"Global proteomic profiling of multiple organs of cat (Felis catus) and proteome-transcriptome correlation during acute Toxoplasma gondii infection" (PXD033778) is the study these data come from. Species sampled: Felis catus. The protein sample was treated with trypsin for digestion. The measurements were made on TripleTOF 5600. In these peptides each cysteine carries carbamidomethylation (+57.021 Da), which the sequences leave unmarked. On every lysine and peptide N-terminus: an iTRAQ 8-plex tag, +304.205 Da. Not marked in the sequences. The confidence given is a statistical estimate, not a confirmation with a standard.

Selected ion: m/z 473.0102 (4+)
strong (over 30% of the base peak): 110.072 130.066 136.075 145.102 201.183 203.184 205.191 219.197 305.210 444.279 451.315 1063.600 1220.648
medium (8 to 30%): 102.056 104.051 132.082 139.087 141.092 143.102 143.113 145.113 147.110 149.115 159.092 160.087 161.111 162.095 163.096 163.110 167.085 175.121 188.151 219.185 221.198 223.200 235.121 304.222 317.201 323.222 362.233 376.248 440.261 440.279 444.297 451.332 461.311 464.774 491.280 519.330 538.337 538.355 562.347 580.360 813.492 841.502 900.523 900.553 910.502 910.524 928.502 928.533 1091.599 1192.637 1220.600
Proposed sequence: RPPWSYEMSK
Match confidence: confident
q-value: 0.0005 | From protein: Guanine nucleotide-binding protein-like 1 (GNL1, A0ABI7ZV55) | Location: 132-141 | Species: Felis catus | Precursor neutral mass: 1888.012 Da | Residues the ladder does not order: P2-W4
Labelled peaks: 451.315 [y1]; 538.355 [y2]; 461.311 [b1]; 841.502 [b4]; 928.533 [b5]; 464.774 [b5^2]; 1091.599 [b6]; 1220.648 [b7]; 910.524 [b5-H2O]; 1063.600 [a6]; 102.056 [immonium E]; 104.051 [immonium M]; 136.075 [immonium Y]; 159.092 [immonium W]